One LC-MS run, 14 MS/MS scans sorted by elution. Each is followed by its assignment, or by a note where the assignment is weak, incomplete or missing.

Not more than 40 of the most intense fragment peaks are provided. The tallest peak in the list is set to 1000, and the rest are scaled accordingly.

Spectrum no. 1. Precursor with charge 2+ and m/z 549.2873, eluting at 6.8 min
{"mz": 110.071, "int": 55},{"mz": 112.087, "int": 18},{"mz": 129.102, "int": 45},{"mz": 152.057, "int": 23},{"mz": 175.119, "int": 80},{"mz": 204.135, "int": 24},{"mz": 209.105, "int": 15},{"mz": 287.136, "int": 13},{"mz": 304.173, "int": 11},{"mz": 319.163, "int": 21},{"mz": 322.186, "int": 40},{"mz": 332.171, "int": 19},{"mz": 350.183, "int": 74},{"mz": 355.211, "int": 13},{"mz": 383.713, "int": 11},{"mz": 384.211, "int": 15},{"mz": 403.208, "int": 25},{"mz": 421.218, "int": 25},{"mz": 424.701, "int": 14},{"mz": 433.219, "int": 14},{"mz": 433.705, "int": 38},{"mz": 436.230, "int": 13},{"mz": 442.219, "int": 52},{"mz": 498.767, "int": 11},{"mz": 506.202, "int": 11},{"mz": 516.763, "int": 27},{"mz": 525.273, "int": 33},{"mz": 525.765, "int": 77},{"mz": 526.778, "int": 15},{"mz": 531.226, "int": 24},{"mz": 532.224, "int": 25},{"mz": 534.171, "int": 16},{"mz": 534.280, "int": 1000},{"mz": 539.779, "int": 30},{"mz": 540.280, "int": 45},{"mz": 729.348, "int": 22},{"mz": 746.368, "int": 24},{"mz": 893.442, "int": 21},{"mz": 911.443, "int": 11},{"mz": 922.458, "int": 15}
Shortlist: no peptide assigned
Measured neutral mass: 1096.560 Da

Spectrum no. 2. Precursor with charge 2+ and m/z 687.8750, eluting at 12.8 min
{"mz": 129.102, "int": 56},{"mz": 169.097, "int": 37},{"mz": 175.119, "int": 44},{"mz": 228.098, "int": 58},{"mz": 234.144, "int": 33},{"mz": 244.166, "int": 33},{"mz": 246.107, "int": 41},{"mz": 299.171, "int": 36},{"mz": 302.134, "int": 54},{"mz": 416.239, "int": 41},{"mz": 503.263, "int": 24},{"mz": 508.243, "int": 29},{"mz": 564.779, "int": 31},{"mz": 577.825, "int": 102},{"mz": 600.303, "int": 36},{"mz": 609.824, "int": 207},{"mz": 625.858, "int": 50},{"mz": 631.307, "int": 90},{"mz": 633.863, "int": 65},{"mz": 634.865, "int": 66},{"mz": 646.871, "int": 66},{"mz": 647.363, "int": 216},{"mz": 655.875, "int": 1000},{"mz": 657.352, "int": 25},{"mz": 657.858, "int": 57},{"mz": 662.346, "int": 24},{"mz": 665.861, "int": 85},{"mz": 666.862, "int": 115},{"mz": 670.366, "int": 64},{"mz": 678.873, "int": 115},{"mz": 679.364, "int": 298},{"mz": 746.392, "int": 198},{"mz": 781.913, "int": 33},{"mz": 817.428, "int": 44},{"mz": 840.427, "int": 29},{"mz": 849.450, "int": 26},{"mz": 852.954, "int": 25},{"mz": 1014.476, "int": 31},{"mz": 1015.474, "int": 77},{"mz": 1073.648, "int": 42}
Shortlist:
- KMRGTARAAQER (tentative)
Measured neutral mass: 1373.735 Da
Peak labels:
y1 175.119
y4 503.263
b3 416.239
precursor-H2O^2+ 678.873
precursor-NH3^2+ 679.364

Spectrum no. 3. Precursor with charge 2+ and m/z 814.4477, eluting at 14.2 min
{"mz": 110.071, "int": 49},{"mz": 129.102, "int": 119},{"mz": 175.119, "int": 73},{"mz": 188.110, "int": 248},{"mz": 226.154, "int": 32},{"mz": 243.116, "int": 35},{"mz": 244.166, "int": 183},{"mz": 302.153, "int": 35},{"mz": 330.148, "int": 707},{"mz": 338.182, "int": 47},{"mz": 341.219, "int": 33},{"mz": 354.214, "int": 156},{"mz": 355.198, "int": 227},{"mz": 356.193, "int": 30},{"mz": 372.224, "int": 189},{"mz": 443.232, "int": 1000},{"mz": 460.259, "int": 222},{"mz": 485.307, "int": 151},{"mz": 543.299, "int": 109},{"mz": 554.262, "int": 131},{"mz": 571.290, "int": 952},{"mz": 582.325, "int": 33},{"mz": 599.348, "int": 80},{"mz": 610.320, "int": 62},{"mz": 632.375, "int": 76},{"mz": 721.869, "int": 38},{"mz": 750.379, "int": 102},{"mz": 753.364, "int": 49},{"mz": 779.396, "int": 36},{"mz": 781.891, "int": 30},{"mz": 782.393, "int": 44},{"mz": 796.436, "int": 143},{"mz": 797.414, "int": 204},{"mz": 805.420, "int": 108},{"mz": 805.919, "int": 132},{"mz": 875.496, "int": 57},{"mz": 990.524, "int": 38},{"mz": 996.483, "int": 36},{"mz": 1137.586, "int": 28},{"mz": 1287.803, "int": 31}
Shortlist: unidentified
Measured neutral mass: 1626.881 Da

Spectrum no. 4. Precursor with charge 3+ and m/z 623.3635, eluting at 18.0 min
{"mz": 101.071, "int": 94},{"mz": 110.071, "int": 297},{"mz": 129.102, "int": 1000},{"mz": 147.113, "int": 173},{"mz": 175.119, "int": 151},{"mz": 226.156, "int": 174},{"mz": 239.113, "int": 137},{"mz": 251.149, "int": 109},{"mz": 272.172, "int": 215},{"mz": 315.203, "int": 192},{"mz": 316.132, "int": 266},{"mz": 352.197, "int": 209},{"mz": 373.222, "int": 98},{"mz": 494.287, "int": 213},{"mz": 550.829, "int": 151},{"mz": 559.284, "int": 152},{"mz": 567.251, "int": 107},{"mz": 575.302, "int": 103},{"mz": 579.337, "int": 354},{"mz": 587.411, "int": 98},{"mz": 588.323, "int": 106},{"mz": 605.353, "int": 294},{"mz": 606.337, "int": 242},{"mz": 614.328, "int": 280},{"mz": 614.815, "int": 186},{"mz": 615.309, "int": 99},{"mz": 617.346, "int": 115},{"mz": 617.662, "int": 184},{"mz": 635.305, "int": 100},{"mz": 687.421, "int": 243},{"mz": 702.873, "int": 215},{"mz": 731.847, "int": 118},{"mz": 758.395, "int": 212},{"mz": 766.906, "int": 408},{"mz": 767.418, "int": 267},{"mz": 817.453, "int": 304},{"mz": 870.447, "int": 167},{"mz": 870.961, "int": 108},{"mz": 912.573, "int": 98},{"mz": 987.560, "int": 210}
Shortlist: unknown
Measured neutral mass: 1867.069 Da

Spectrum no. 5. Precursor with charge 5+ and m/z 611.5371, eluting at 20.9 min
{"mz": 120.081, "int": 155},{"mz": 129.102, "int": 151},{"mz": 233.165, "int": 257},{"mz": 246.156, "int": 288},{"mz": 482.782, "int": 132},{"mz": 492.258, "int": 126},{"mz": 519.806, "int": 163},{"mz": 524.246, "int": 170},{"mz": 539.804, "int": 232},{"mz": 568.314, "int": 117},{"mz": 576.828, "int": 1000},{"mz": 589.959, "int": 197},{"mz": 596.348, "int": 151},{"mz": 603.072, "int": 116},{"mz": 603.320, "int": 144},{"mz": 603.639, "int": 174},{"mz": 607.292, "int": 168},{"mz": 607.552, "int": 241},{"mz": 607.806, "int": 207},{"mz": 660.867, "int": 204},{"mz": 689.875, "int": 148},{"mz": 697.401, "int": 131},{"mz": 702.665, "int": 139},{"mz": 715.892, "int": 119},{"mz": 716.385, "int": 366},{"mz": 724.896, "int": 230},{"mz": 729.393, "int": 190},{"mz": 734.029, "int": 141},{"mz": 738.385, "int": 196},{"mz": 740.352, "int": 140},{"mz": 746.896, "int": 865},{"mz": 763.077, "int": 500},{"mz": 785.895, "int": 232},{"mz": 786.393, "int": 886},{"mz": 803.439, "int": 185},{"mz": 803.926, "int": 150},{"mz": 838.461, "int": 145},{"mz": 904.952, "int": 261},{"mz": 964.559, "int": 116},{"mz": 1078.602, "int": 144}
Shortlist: unassigned
Measured neutral mass: 3052.649 Da

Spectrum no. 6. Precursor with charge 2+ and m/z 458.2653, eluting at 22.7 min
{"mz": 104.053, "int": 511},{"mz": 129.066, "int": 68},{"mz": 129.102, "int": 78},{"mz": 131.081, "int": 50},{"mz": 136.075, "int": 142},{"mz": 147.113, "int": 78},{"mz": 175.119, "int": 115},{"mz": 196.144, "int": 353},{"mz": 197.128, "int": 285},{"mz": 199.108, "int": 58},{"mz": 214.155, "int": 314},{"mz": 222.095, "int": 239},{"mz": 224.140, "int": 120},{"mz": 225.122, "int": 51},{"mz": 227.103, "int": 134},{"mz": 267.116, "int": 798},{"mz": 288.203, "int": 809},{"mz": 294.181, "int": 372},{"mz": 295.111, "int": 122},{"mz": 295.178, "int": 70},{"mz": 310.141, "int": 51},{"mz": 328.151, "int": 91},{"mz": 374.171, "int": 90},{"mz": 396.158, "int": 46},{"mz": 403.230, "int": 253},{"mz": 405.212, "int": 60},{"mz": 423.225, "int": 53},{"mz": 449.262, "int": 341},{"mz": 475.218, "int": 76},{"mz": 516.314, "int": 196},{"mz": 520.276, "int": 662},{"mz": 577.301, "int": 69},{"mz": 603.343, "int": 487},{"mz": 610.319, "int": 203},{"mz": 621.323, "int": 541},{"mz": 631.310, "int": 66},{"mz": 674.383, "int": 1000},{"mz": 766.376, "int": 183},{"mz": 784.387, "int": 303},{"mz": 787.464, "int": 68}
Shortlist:
- QIASIDLR (confident)
Mods: none; Error: -2.7 ppm; From protein: Polysaccharide export protein (Amuc_2077, B2UPB5); Protein positions: 198-205; Protein's organism: Akkermansia muciniphila; Measured neutral mass: 914.516 Da
Peak labels:
y1 175.119
y2 288.203
y3 403.230
y4 516.314
y5 603.343
y6 674.383
y7 787.464
b2-H2O 224.140
b2-NH3 225.122
b3-H2O 295.178
b6-H2O 610.319
a2 214.155
precursor-H2O^2+ 449.262
Apparently also in the isolation window: MYTPEFK [z=2] - y1 147.113, y2 294.181, b2 295.111, b3 396.158, y3 423.225, y4 520.276, y5 621.323, y6 784.387

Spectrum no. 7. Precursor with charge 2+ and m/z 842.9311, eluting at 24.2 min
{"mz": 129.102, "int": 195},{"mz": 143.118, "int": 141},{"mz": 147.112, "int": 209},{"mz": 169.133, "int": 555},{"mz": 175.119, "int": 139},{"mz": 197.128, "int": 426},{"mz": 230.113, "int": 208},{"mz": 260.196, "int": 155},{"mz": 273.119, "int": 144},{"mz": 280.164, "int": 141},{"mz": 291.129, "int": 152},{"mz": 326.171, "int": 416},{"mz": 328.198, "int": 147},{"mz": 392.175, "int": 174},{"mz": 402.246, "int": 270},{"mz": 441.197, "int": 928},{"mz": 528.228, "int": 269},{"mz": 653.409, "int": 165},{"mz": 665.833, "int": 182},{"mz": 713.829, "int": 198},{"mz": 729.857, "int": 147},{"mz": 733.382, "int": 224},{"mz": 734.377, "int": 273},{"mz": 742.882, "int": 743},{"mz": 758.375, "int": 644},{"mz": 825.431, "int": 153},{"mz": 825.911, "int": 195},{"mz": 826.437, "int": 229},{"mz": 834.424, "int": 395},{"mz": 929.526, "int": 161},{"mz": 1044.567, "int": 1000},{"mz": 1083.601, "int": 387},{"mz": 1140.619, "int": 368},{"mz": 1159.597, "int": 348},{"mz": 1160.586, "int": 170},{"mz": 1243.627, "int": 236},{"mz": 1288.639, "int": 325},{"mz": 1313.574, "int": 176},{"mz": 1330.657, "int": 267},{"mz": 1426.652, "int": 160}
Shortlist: not identified
Measured neutral mass: 1683.848 Da

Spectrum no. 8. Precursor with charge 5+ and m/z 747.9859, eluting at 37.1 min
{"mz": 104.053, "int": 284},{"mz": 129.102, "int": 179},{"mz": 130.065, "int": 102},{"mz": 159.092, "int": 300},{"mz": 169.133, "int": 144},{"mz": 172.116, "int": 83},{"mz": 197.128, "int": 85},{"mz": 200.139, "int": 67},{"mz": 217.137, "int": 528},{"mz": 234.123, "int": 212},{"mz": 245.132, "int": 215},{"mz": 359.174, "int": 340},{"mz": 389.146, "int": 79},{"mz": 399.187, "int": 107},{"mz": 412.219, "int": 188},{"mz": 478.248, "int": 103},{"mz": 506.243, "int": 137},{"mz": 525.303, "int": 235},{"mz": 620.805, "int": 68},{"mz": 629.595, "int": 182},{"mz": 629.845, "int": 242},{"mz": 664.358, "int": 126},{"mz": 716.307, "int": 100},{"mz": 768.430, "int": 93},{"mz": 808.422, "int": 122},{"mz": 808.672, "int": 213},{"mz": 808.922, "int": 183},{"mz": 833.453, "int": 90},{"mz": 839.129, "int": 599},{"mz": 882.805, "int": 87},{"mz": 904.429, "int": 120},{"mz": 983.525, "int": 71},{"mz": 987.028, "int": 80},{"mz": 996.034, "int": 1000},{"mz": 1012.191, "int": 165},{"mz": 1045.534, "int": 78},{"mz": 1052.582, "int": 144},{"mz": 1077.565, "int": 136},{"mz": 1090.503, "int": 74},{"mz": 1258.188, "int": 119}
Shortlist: unassigned
Measured neutral mass: 3734.893 Da

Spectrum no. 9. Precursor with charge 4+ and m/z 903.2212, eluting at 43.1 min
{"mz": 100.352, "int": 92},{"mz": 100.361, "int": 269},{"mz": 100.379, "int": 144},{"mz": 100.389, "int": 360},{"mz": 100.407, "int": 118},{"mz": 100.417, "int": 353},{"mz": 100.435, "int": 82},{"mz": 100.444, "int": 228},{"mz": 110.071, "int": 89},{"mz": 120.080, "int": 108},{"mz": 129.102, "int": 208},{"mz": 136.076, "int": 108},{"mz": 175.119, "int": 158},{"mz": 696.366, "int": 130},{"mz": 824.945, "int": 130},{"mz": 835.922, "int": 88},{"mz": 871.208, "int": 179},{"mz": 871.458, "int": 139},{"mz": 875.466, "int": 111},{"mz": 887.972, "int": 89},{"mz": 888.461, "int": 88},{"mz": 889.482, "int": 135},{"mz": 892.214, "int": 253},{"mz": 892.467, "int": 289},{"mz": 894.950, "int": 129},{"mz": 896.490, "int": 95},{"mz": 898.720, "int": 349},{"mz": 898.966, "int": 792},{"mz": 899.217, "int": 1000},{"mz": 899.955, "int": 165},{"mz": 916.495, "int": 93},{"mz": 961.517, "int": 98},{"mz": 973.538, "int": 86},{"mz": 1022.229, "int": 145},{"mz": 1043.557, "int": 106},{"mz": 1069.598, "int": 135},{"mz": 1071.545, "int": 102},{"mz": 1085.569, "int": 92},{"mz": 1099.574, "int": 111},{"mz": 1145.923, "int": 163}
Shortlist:
- ETSLTAREFEFLTYMATHPNRVITRDELLR (tentative)
Measured neutral mass: 3608.856 Da
Peak labels:
y1 175.119
y16^2+ 961.517
b29^3+ 1145.923
b14-H2O^2+ 835.922
precursor-H2O^4+ 898.720
precursor-NH3^4+ 898.966
H immonium 110.071
F immonium 120.080
Y immonium 136.076
precursor-NH3^4+ M+1 899.217

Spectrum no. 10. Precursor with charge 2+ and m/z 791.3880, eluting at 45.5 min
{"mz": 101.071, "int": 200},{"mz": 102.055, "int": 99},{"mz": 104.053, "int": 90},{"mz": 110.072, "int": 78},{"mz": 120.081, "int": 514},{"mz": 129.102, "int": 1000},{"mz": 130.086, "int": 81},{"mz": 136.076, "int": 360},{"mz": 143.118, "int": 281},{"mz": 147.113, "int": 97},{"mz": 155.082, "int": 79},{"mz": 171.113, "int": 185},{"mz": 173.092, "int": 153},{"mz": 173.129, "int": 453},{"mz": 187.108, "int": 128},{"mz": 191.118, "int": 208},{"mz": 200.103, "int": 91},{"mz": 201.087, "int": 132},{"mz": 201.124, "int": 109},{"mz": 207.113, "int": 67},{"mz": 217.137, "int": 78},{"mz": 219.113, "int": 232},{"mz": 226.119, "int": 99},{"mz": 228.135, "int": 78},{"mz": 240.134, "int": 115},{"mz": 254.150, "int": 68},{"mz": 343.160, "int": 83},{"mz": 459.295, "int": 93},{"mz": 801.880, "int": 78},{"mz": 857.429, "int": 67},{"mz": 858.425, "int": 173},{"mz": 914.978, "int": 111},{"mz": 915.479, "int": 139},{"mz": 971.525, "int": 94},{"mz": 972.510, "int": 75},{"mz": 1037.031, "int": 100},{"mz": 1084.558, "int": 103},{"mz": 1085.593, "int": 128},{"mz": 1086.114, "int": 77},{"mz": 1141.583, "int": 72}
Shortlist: none found
Measured neutral mass: 1580.761 Da

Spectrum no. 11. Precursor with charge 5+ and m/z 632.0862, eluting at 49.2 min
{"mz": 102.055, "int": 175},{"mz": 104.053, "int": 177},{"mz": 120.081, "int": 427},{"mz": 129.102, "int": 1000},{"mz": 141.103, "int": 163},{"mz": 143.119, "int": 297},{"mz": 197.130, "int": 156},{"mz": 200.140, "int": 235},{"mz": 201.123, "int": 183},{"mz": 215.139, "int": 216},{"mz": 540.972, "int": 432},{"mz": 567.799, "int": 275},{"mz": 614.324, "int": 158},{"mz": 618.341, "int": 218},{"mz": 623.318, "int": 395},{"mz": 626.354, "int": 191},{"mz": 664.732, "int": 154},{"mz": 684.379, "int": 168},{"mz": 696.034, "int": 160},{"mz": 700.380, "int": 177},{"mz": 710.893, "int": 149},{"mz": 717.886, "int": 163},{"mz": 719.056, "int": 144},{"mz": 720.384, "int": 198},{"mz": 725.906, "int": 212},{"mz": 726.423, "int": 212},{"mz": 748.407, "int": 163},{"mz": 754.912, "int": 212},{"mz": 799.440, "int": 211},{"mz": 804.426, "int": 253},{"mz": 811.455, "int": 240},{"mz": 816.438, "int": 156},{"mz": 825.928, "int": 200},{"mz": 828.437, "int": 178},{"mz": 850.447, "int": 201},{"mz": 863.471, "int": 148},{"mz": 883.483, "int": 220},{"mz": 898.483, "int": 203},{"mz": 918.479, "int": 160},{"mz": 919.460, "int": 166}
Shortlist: not identified
Measured neutral mass: 3155.395 Da

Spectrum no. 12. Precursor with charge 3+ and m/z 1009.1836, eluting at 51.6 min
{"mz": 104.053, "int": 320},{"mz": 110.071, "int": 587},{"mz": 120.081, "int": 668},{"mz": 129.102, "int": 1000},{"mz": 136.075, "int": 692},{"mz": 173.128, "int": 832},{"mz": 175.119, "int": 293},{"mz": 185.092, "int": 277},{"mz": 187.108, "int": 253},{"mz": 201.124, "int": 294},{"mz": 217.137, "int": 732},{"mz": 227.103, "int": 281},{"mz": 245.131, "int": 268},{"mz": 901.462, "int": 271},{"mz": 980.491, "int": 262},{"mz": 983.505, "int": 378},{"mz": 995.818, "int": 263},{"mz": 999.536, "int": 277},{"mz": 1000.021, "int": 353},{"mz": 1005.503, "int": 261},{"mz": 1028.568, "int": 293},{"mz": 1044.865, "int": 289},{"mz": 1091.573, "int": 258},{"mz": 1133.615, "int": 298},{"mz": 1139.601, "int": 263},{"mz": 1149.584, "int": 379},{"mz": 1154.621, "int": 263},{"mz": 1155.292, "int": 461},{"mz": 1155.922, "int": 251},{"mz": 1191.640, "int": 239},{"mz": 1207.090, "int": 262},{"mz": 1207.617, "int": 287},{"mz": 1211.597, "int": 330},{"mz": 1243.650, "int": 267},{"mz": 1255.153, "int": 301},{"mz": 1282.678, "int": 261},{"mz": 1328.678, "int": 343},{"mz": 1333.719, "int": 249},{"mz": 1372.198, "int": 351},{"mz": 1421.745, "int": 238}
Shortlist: not identified
Measured neutral mass: 3024.529 Da

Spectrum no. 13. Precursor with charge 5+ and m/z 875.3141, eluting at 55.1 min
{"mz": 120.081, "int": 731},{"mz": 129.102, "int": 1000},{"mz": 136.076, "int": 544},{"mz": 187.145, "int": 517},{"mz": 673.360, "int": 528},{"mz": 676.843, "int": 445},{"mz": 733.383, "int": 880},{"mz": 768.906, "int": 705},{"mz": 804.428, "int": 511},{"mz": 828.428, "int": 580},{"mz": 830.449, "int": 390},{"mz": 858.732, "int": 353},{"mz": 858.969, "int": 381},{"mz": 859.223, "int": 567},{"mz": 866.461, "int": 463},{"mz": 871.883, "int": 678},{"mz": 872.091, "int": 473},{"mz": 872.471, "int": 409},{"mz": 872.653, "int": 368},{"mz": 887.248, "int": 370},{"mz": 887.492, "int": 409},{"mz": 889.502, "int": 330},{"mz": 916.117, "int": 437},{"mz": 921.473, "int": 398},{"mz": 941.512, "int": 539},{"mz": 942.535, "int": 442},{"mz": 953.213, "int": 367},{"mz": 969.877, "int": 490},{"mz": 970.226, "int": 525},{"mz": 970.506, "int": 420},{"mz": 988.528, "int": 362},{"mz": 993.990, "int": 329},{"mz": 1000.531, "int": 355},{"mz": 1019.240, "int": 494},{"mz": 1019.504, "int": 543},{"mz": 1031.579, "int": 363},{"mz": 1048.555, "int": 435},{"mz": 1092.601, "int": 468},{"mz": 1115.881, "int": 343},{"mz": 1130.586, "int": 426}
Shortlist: unknown
Measured neutral mass: 4371.534 Da

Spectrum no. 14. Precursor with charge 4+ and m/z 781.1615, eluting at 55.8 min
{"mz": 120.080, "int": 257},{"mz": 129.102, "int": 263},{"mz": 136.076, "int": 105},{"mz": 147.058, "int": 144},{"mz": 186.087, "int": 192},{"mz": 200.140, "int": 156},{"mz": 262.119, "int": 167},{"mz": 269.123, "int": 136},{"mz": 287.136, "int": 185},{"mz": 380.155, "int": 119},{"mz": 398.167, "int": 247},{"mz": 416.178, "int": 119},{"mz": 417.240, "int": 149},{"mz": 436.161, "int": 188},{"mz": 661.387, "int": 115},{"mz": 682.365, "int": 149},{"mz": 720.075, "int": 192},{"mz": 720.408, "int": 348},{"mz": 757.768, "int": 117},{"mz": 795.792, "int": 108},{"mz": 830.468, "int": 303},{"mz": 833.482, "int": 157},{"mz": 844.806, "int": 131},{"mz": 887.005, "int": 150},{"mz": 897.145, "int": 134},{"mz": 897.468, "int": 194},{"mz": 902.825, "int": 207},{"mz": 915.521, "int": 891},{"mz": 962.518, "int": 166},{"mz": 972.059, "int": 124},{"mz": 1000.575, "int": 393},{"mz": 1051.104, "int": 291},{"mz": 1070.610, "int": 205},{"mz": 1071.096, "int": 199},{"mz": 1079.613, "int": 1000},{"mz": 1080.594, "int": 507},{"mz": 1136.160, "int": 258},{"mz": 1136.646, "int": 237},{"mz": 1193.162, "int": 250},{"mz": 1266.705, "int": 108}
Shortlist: no confident match
Measured neutral mass: 3120.617 Da

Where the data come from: Sample species: Akkermansia muciniphila ATCC BAA-835. Experimental condition: strain: MucT (ATCC BAA-835); material: cells; medium: basal medium; treatment: vehicle control; time: 21 h. Proteins were cut into peptides with trypsin. Peptides were fragmented with HCD and the spectra were recorded on Orbitrap Exploris 480.